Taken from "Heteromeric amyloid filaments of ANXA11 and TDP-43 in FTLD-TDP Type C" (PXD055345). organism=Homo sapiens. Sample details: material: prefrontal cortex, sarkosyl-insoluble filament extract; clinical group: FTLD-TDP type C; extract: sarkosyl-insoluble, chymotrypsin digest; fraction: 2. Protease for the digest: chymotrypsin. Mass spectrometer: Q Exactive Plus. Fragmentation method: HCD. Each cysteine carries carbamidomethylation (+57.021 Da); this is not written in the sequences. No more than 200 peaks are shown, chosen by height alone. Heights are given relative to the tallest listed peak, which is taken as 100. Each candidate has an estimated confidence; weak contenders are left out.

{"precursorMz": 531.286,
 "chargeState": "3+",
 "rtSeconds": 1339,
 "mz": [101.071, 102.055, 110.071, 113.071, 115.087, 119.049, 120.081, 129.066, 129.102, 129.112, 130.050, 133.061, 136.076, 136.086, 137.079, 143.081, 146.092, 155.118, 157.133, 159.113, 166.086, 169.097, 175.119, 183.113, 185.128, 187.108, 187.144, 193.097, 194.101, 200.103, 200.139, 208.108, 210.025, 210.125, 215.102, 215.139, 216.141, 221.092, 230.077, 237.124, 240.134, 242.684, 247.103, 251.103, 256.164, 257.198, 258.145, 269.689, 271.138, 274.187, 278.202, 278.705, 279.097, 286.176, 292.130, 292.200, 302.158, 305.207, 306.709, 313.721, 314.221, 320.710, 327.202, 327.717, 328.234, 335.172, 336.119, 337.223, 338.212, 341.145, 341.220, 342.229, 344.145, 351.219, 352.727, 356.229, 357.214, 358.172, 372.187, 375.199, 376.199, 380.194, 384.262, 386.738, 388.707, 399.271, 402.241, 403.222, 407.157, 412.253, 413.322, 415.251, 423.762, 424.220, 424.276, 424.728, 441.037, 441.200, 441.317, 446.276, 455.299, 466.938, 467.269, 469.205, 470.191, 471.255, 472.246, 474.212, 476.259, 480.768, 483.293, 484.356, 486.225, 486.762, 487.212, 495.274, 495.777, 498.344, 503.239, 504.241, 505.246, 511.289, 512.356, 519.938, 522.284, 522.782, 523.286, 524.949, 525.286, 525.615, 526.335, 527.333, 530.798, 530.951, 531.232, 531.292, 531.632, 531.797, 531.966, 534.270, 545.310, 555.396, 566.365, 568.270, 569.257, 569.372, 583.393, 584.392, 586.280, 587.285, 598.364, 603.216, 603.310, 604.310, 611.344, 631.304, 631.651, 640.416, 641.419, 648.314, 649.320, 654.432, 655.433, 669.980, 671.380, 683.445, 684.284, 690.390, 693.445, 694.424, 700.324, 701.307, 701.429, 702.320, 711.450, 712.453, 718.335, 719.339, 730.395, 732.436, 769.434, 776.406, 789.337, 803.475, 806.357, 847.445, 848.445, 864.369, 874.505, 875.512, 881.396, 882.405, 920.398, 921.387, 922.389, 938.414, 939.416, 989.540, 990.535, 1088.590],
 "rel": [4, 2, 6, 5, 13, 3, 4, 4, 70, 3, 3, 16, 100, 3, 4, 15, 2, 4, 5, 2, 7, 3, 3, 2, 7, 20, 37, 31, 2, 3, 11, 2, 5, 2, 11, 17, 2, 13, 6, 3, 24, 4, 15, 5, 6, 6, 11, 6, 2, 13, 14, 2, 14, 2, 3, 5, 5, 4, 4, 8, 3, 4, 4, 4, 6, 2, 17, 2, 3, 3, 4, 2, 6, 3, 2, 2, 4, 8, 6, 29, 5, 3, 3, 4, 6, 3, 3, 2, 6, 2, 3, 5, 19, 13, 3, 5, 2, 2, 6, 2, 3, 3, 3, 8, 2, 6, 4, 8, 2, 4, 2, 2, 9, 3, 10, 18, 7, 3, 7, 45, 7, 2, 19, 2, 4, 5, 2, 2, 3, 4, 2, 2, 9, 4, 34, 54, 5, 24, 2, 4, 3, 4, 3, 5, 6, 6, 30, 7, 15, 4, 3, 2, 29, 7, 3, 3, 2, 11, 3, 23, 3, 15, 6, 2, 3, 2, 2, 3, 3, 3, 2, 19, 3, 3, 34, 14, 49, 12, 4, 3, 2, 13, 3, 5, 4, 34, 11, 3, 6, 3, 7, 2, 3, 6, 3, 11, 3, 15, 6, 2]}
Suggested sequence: KKALAAAGYDVEKNN (prob. 0.99)
PTMs: none
Chemical formula: C69H114N20O23
Backbone bonds with an ion: 13 of 14
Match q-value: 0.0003
Neutral mass: 1590.836 Da
Peaks accounted for:
101.071,internal AG-CO
102.055,imm. E
115.087,internal AA-CO
129.066,internal AG
129.102,b2++
133.061,y1+
136.076,imm. Y
137.079,imm. Y iso1
143.081,internal AA
157.133,internal AL-CO
185.128,internal AL
187.108,internal DV-CO
193.097,internal GY-CO
194.101,internal GY-CO iso1
200.103,internal AAG
200.139,internal KA
215.102,internal DV
221.092,internal GY
230.077,y2-NH3+
240.134,internal EK-H2O
247.103,y2+
251.103,internal YD-CO
256.164,internal ALA
257.198,b2+
258.145,internal EK
271.138,internal AAAG
279.097,internal YD
292.130,internal AGY
292.200,b6++
302.158,y5++
327.202,internal ALAA
327.717,b7++
328.234,b3+
336.119,internal GYD
344.145,internal DVE
356.229,b8++
357.214,internal VEK
358.172,y3-NH3+
372.187,internal EKN
375.199,y3+
376.199,y3+ iso1
384.262,internal KALA
407.157,internal AGYD
413.322,a4+
441.200,y7++
441.317,b4+
471.255,internal VEKN
486.225,y4-H2O+
486.762,b10-NH3++
487.212,y4-NH3+
495.274,b10++
495.777,b10++ iso1
504.241,y4+
505.246,y4+ iso1
512.356,b5+
525.286,parent-H2O+++
525.615,parent-NH3+++
555.396,a6+
566.365,b6-NH3+
583.393,b6+
584.392,b6+ iso1
586.280,y5-NH3+
587.285,y5-NH3+ iso1
603.310,y5+
604.310,y5+ iso1
654.432,b7+
655.433,b7+ iso1
693.445,b8-H2O+
694.424,b8-NH3+
700.324,y6-H2O+
701.307,y6-NH3+
711.450,b8+
712.453,b8+ iso1
718.335,y6+
719.339,y6+ iso1
730.395,b14++
864.369,y7-NH3+
881.396,y7+
882.405,y7+ iso1
921.387,y8-NH3+
922.389,y8-NH3+ iso1
938.414,y8+
939.416,y8+ iso1
989.540,b10+
990.535,b10+ iso1